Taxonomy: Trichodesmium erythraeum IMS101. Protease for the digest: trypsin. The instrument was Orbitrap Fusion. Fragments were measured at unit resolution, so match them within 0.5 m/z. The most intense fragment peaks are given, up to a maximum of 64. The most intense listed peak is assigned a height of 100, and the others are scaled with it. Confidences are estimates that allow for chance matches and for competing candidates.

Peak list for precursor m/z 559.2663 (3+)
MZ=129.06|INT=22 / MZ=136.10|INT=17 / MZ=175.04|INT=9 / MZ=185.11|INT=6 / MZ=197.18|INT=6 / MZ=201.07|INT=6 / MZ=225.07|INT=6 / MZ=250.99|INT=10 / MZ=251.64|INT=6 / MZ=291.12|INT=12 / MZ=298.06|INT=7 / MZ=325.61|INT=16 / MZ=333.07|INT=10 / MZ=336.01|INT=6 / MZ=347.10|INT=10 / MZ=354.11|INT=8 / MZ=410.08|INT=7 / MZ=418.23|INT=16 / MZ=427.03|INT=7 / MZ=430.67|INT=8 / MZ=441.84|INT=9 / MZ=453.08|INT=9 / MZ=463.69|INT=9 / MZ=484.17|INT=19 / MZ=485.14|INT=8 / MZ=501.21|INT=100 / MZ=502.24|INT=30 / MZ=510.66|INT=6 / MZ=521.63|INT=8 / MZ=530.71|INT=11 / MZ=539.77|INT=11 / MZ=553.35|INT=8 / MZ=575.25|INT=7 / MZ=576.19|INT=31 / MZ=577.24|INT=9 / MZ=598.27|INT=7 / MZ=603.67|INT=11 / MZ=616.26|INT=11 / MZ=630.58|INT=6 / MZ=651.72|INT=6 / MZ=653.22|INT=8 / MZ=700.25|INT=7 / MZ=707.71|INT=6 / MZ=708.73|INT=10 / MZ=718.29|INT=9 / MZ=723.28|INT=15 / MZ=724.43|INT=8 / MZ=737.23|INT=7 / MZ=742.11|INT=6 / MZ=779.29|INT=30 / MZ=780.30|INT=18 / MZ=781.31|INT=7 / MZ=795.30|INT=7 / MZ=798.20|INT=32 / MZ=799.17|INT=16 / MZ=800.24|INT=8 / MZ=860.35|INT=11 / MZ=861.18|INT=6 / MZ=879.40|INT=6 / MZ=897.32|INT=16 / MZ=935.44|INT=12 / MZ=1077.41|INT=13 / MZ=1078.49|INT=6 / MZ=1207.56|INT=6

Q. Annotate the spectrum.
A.
y1 +R 175.04
y3 +AT 347.10
y5 +ND 576.19
y6 +F 723.28
y7 +H 860.35
y7++ 430.67
y8++ +C[+57.0215] 510.66
y9 +G 1077.41
y10++ +E 603.67
y11++ +V 653.22
y12++ +E 718.29
b13+++ 501.21
y12-H2O++ 708.73
b2-NH3 225.07
b8-H2O 935.44
y9-NH3++ or y9-H2O++ 530.71
parent-H2O+++ 553.35
y5 iso1 577.24
y6 iso1 724.43
y7 iso1 861.18
y9 iso1 1078.49

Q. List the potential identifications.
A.
1. KLEVEGC[+57.0215]HFNDATR 99%

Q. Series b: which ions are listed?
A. b13.

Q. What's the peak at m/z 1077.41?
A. m/z 1077.41 = y9; the last 9 residues (GCHFNDATR), charge 1+.

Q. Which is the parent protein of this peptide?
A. DUF4384 domain-containing protein (Tery_1103, Q116V6), residues 72 to 85.

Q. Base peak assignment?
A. The m/z 501.21 peak is b13+++, meaning the first 13 residues (KLEVEGCHFNDAT), charge 3+.